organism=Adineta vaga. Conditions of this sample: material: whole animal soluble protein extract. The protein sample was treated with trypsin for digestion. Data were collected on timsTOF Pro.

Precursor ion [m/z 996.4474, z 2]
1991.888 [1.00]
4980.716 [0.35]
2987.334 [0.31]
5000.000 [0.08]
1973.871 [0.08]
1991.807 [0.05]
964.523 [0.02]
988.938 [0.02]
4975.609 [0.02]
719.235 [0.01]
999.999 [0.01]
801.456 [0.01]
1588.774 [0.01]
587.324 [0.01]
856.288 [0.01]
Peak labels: y5 587.324; b6 719.235; y7 801.456; b7 856.288; y8 964.523; y14 1588.774; prec 1991.888
Suggested sequence: C[Carbamidomethyl]QDEADHTAYTINLANR [90%]
Precursor error: -0.0 ppm
Intensity explained: 54%
Neutral mass: 1990.880 Da
Order taken from the database: C1-D3, E4-D6, T8-A9, T11-I12, N13-R17